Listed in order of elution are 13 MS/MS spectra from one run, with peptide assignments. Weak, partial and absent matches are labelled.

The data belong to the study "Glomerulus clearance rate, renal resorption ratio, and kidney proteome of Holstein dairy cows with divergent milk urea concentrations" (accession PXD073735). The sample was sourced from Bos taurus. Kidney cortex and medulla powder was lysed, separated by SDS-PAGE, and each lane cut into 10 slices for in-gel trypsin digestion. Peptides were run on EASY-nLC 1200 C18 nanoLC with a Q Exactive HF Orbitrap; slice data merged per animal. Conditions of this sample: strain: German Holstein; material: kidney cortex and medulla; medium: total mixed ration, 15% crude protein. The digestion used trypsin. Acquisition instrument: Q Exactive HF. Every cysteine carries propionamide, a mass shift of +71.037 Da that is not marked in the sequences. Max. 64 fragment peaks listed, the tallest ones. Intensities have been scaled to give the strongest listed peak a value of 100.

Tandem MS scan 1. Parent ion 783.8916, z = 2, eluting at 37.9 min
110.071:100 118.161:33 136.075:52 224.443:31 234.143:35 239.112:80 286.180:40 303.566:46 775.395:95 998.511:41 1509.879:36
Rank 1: HTQTTPLVEYYSK
Confidence: moderate, 80%
Other candidates: anything else [very weak, 20%]
Interpreted peaks: imm(H) 110.071, imm(Y) 136.075, y2 234.143, b2 239.112, p-NH3++ 775.395, y8 998.511

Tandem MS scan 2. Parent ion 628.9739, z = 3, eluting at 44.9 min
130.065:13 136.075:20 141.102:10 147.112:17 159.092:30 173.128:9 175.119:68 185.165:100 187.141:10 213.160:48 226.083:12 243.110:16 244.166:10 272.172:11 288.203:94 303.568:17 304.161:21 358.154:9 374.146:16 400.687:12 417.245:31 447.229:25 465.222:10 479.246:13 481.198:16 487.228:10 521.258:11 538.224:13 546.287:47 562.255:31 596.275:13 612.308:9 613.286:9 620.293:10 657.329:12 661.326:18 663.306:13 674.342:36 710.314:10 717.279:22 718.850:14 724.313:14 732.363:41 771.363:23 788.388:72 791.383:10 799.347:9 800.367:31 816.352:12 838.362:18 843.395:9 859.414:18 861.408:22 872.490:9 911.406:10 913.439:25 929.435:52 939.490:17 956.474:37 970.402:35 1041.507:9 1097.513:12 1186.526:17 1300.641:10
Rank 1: IVYGH(+15.99)LDDPANQEIER
Confidence: moderate, 65%
Other candidates: anything else [very weak, 35%]
Interpreted peaks: imm(Y) 136.075, y1 175.119, a2 185.165, b2 213.160, NQ internal 243.110, y2 304.161, YGH(+15.99) internal 374.146, y3 417.245, b8++ 465.222, YGH(+15.99)L internal 487.228, y4 546.287, y5-NH3 657.329, y5 674.342, y6-NH3 771.363, y6 788.388, b14++ 791.383, y7 859.414, b8 929.435, y8 956.474, b10 1097.513, y10 1186.526

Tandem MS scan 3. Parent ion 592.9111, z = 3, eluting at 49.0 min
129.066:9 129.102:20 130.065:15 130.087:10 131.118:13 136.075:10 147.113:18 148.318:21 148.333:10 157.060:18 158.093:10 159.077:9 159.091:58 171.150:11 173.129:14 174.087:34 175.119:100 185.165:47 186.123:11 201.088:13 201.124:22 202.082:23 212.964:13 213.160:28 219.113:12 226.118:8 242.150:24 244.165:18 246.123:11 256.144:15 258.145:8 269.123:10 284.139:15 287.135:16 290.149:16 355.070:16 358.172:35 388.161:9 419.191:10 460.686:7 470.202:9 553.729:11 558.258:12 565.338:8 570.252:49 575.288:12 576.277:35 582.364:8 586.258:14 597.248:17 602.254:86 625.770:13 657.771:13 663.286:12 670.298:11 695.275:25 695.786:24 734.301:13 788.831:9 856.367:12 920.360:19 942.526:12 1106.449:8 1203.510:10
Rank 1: NSWGEPWGEHGW(+31.99)M(+15.99)R
Confidence: strong, 85%
Other candidates: anything else [very weak, 15%]
Interpreted peaks: y1-NH3 158.093, imm(W) 159.091, a2 174.087, y1 175.119, b2 202.082, b3 388.161, y7++ 460.686, WGEP internal 470.202, y8++ 553.729, y9-CH4SO++ 570.252, y4 597.248, y9++ 602.254, y10-H2O++ 657.771, y11-CH4SO++ 663.286, y11++ 695.275, y5 734.301, y7-CH4SO 856.367, y7 920.360, y8 1106.449, y9 1203.510

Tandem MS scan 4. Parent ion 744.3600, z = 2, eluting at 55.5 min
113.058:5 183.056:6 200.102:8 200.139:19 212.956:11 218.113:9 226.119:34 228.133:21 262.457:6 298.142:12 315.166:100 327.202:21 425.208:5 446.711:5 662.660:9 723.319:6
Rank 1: NLVSWESQTQPQA
Confidence: strong, 85%
Other candidates: anything else [very weak, 15%]
Interpreted peaks: y2-H2O 200.102, a2 200.139, y2 218.113, QP internal 226.119, b2 228.133, y3-NH3 298.142, y3 315.166, b3 327.202

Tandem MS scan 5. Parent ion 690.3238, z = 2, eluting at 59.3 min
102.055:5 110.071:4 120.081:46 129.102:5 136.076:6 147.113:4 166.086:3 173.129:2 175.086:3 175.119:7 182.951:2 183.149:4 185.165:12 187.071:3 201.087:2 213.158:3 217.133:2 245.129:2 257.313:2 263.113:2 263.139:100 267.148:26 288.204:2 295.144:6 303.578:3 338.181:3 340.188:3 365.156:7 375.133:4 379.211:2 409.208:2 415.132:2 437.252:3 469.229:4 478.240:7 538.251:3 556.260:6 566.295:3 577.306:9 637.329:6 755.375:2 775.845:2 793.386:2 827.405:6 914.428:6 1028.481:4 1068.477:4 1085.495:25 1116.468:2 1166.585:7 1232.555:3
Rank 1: FFGNSW(+3.99)AEVYR
Confidence: strong, 90%
Other candidates: none
Interpreted peaks: imm(E) 102.055, imm(F) 120.081, imm(Y) 136.076, y1 175.119, AE internal 201.087, VY internal 263.139, a2 267.148, b2 295.144, y2 338.181, y3 437.252, y4 566.295, y5 637.329, y6 827.405, y7 914.428, y8 1028.481, y9-NH3 1068.477, y9 1085.495, y10 1232.555

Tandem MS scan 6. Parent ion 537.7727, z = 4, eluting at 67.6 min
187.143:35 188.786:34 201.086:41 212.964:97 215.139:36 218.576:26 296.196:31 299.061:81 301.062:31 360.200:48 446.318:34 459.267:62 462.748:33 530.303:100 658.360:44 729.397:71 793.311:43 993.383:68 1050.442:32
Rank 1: PHNEEDAAELVTIAQAVNAR
Confidence: strong, 90%
Other candidates: none
Interpreted peaks: TI-CO internal 187.143, AE internal 201.086, TI internal 215.139, y3 360.200, y4 459.267, y5 530.303, y6 658.360, y7 729.397, b7 793.311, b9 993.383

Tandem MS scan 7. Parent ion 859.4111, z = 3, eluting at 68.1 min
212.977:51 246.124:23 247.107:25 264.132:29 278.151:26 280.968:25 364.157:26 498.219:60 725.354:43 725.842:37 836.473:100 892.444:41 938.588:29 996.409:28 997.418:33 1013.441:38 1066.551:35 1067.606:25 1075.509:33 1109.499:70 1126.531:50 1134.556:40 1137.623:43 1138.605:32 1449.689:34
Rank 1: QYQAAAHQDIPAM(+15.99)NQLSDWLMK picked at isotope +1
Confidence: weak, 60%
Other candidates: anything else [weak, 40%]
Interpreted peaks: a2 264.132, y2 278.151, b9-H2O++ 498.219, y12++ 725.354, y7 892.444, b9-NH3 996.409, b9-NH3 isotope 997.418, b9 1013.441, b10-NH3 1109.499, b10 1126.531, y9 1134.556, y12 1449.689

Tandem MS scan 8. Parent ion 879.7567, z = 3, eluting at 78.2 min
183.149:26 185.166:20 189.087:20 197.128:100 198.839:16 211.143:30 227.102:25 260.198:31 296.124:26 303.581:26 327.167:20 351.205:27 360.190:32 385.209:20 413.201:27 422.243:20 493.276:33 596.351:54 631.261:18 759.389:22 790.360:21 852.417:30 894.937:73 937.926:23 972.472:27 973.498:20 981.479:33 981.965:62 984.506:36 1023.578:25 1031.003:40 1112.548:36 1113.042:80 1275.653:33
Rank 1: DTPVYVSSPTWEN(+0.98)HNGVFIAAGFK
Confidence: weak, 60%
Other candidates: DTPVYVSSPTWENHN(+0.98)GVFIAAGFK [very weak, 25%]; anything else [very weak, 15%]
Interpreted peaks (first sequence): a2 189.087, b3-H2O 296.124, y3 351.205, PVY internal 360.190, a4 385.209, b4 413.201, y4 422.243, y5 493.276, y16++ 894.937, y18++ 981.965, y10 1023.578, y20++ 1113.042, y12 1275.653

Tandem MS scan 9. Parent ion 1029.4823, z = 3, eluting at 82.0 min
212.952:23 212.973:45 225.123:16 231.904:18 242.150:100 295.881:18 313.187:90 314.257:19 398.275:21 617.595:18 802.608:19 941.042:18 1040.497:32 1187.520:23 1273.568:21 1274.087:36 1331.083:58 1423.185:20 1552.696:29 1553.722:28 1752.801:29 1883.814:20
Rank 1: IQAIDATDSCIMSIGFDHMEGLQ(+0.98)YVEK
Confidence: very weak, 30%
Other candidates: IQAIDATDSCIMSIGFDHMEGLQYVEK picked at isotope +1 [very weak, 10%]; anything else [weak, 60%]
Interpreted peaks (first sequence): b2-NH3 225.123, b2 242.150, b3 313.187, y20++ 1187.520, y22++ 1273.568, y23++ 1331.083

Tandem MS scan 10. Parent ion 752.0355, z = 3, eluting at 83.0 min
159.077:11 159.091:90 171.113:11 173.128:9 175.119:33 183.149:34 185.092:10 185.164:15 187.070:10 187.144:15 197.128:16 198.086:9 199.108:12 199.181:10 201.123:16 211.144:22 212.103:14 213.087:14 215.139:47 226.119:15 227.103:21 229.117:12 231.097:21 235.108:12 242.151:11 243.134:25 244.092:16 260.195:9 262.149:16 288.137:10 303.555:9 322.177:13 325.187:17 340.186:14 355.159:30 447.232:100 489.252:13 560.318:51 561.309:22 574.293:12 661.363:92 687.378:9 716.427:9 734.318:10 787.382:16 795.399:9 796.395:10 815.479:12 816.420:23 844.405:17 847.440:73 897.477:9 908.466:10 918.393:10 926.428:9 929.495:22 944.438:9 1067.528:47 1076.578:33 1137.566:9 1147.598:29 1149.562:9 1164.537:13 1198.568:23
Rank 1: ELPLPEQTFMGYWTIGQSR picked at isotope +1
Confidence: strong, 95%
Other candidates: none
Interpreted peaks: imm(W) 159.091, IG internal 171.113, y1 175.119, LP-CO internal 183.149, PE-CO internal 199.108, LP internal 211.144, a2 215.139, PE internal 227.103, b2 243.134, y2 262.149, WT internal 288.137, b3-H2O 322.177, b3 340.186, PEQ internal 355.159, y4 447.232, y5 560.318, y6 661.363, PEQTFM internal 734.318, y7 847.440, b8 908.466, y9 1067.528, y10 1198.568

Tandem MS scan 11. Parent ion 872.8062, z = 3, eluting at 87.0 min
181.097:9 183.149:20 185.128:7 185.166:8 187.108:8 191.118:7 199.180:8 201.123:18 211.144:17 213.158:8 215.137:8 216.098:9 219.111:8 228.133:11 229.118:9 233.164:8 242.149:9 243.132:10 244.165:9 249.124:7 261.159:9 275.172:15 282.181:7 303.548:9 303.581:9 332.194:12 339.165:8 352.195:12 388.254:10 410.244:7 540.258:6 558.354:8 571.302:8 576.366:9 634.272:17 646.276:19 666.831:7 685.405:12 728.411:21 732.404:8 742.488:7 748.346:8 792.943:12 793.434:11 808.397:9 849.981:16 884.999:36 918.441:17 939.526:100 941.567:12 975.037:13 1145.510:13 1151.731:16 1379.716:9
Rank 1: SLGNEQWEFALGMPLAQAVAILQK picked at isotope +2
Confidence: weak, 60%
Other candidates: SLGN(+0.98)EQWEFALGMPLAQAVAILQK picked at isotope +1 [very weak, 5%]; anything else [very weak, 35%]
Interpreted peaks (first sequence): b2 201.123, y2 275.172, y3 388.254, y11++ 576.366, y7 742.488, y9 941.567, b10-NH3 1145.510, y11 1151.731

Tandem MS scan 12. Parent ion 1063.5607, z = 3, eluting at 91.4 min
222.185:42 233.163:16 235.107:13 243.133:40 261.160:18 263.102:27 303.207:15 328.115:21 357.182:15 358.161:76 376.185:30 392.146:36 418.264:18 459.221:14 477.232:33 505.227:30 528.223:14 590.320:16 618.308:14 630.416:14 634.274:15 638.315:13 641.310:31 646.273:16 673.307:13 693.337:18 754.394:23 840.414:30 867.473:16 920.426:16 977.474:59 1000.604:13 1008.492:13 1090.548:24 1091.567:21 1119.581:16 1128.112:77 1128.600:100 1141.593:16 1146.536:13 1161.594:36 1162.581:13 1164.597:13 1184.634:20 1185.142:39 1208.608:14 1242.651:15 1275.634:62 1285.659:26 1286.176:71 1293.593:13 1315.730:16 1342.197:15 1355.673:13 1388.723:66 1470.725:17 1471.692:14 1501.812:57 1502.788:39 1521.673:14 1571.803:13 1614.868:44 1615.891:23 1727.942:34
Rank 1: IEDFLSDLPDDTVLLLLNAIHFQGFWR picked at isotope +1
Confidence: very strong, 99%
Other candidates: none
Interpreted peaks: FL-CO internal 233.163, DF-CO internal 235.107, b2 243.133, FL internal 261.160, DF internal 263.102, PDD internal 328.115, b3 358.161, DFL internal 376.185, EDF internal 392.146, a4 477.232, b4 505.227, a5 590.320, b5 618.308, y10++ 638.315, PDDTVL internal 641.310, y5 693.337, y6 840.414, y7 977.474, y8 1090.548, y19-NH3++ 1119.581, y19++ 1128.112, y9 1161.594, y20++ 1184.634, y20++ isotope 1185.142, y10 1275.634, y22++ 1285.659, y23++ 1342.197, y11 1388.723, y12 1501.812, y13 1614.868, y14 1727.942

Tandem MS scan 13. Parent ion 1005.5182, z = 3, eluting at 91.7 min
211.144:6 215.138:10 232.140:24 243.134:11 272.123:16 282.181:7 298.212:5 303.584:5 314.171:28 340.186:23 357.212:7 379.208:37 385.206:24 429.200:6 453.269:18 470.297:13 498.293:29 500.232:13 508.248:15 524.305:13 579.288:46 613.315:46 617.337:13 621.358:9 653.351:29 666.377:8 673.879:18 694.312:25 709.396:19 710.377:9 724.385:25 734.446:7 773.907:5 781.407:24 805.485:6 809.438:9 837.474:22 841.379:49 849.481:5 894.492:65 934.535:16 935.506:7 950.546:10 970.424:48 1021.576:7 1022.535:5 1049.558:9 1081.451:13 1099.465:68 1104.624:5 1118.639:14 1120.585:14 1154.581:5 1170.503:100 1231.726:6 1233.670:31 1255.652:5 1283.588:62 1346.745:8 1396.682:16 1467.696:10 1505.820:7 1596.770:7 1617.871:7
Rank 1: LAEALDPALPLELAEAILAEEFDAEFGR picked at isotope +1
Confidence: very strong, 99%
Other candidates: none
Interpreted peaks: LP internal 211.144, LE-CO internal 215.138, y2 232.140, LE internal 243.134, AEA internal 272.123, PAL internal 282.181, AIL internal 298.212, b3 314.171, PLE internal 340.186, a4 357.212, y3 379.208, b4 385.206, EALD internal 429.200, LPLE internal 453.269, a5 470.297, b5 498.293, y4 508.248, PLELA internal 524.305, y5 579.288, b6 613.315, PALPLE internal 621.358, PLELAE internal 653.351, y6 694.312, b7 710.377, b8 781.407, y7 841.379, b9 894.492, y8 970.424, y9-H2O 1081.451, y9 1099.465, b11 1104.624, y10 1170.503, b12 1233.670, y11 1283.588, b13 1346.745, y12 1396.682, y13 1467.696, y14 1596.770, b16 1617.871